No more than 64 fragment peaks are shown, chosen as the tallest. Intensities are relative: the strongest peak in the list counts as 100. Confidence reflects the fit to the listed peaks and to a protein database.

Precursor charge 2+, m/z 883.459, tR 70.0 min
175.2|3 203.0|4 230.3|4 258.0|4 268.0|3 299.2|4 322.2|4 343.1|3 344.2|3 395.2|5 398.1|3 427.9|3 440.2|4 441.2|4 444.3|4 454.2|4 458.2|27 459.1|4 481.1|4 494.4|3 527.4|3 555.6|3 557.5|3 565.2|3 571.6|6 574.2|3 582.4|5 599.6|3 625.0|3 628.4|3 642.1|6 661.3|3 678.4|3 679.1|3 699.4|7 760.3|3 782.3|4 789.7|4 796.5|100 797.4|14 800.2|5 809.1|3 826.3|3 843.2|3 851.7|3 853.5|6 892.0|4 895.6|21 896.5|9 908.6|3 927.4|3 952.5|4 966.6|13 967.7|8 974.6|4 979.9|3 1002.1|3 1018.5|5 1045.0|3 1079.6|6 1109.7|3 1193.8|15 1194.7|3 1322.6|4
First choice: GDGLTEGGLAVPGALPGER (confidence 99%)
Molecular formula: C75H124N22O27
Theoretical neutral mass: 1764.9006 Da
Matched intensity: 61%
Cleavages seen: 9 of 18
Observed mass: 1764.903 Da
Annotated peaks:
175.2|3 [y1] 203.0|4 [none] 230.3|4 [none] 258.0|4 [none] 268.0|3 [none] 299.2|4 [none] 322.2|4 [none] 343.1|3 [none] 344.2|3 [none] 395.2|5 [none] 398.1|3 [none] 427.9|3 [none] 440.2|4 [y4-H2O] 441.2|4 [none] 444.3|4 [b5] 454.2|4 [none] 458.2|27 [y4] 459.1|4 [y4+i] 481.1|4 [none] 494.4|3 [none] 527.4|3 [none] 555.6|3 [none] 557.5|3 [none] 565.2|3 [none] 571.6|6 [none] 574.2|3 [none] 582.4|5 [none] 599.6|3 [none] 625.0|3 [none] 628.4|3 [none] 642.1|6 [none] 661.3|3 [none] 678.4|3 [none] 679.1|3 [none] 699.4|7 [y7] 760.3|3 [none] 782.3|4 [b9-H2O] 789.7|4 [none] 796.5|100 [y8] 797.4|14 [y8+i] 800.2|5 [none] 809.1|3 [none] 826.3|3 [none] 843.2|3 [none] 851.7|3 [none] 853.5|6 [b10-H2O] 892.0|4 [none] 895.6|21 [y9] 896.5|9 [y9+i] 908.6|3 [none] 927.4|3 [none] 952.5|4 [b11-H2O] 966.6|13 [y10] 967.7|8 [y10+i] 974.6|4 [none] 979.9|3 [none] 1002.1|3 [none] 1018.5|5 [none] 1045.0|3 [none] 1079.6|6 [y11] 1109.7|3 [none] 1193.8|15 [y13] 1194.7|3 [y13+i] 1322.6|4 [y14]

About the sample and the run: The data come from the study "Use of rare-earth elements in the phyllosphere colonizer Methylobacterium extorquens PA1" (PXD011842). Sample species: Methylorubrum extorquens PA1. Conditions of this sample: strain: PA1; material: bacterial cells. Proteins were proteolysed with trypsin. Setup: Orbitrap Fusion, HCD. Fragments were measured at unit resolution, so match them within 0.5 m/z.